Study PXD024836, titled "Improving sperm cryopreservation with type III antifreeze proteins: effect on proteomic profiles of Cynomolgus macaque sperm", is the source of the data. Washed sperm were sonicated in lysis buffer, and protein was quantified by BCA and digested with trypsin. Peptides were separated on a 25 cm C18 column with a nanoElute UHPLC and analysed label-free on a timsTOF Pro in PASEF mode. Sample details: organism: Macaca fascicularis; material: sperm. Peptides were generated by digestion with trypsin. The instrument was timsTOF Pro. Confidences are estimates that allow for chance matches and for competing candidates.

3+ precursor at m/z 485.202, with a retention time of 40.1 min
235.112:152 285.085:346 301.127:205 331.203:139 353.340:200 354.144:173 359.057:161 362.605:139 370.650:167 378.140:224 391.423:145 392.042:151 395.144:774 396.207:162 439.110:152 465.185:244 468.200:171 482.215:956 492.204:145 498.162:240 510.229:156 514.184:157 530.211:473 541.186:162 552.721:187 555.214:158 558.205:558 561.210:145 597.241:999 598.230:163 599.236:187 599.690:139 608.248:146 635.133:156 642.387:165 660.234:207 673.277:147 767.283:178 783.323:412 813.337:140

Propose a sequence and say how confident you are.
C(cam)PHYLWDC(cam)FR (99%)

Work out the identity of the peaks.
m/z 597.24: y4
m/z 482.22: y3
m/z 395.14: b3
m/z 558.21: b4
m/z 530.21: a4
m/z 783.32: y5
m/z 465.19: y3-NH3